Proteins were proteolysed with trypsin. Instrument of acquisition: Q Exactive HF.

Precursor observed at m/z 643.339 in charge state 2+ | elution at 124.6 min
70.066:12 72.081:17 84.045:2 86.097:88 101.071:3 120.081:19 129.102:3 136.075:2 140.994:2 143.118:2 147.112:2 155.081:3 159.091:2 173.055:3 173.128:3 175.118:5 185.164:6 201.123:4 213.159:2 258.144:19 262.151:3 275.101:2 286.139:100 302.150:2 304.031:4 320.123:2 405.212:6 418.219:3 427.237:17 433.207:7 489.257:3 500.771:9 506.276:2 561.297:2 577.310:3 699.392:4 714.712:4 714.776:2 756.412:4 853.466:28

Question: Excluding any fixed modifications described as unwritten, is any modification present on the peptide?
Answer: Negative.

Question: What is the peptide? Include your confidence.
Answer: DGLFPGPLAGWR - near certain

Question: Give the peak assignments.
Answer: 70.066 is imm. P, 86.097 is imm. L/I, 120.081 is imm. F, 155.081 is internal PG, 159.091 is imm. W, 173.055 is b2+, 175.118 is y1+, 258.144 is a3+, 286.139 is b3+, 302.150 is internal FPG, 405.212 is a4+, 418.219 is y3+, 427.237 is y8++, 433.207 is b4+, 489.257 is y4+, 500.771 is y9++, 577.310 is y11-NH3++, 699.392 is y6+, 756.412 is y7+, 853.466 is y8+